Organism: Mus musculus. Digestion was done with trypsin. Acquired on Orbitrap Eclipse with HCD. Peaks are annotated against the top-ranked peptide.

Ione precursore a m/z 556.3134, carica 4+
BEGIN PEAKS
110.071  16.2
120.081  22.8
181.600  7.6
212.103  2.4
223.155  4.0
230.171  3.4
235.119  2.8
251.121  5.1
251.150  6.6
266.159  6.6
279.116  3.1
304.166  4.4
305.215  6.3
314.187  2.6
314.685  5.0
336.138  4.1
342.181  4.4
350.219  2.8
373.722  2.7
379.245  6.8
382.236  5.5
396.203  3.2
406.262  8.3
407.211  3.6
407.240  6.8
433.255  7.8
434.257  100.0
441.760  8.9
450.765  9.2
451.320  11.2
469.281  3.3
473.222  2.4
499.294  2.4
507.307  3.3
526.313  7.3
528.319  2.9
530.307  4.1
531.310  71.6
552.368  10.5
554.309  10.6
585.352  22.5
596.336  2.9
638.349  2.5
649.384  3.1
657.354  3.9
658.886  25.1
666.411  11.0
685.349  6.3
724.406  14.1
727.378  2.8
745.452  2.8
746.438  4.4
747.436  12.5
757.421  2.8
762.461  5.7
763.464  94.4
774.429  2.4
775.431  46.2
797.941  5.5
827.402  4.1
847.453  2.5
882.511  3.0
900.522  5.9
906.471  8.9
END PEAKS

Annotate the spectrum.
451.32 is y1 +K[+304.2071], 552.37 is y2 +T, 666.41 is y3 +N, 763.46 is y4 +P, 382.24 is y4(2+), 900.52 is y5 +H, 450.77 is y5(2+), 507.31 is y6(2+) +L, 585.35 is y8(2+) +GV, 658.89 is y9(2+) +F, 724.41 is y10(2+) +M, 797.94 is y11(2+) +F, 434.26 is b1 +[+304.2071]-E, 531.31 is b2 +P, 775.43 is b4 +PF, 906.47 is b5 +M, 649.38 is y3-17, 745.45 is y4-18, 746.44 is y4-17, 373.72 is y4-17(2+), 882.51 is y5-18, 441.76 is y5-18(2+), 757.42 is b4-18, 406.26 is a1, 747.44 is a4, 212.10 is int PN, 223.16 is int LH-28, 235.12 is int HP, 251.12 is int FM-28, 251.15 is int LH, 279.12 is int FM, 304.17 is int FGV, 336.14 is int MFG, 342.18 is int PPF, 350.22 is int VLH, 407.24 is int GVLH, 473.22 is int PPFM, 110.07 is imm(H), 120.08 is imm(F), 305.22 is cleaved tag

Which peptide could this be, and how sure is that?
- [+304.2071]-EPPFMFGVLHPNTK[+304.2071], probability 99%

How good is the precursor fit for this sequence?
Computed m/z 556.3126, giving +1.4 ppm error.

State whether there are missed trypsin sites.
None present.

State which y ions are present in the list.
y1, y2, y3, y4, y5, y6, y8, y9, y10 and y11.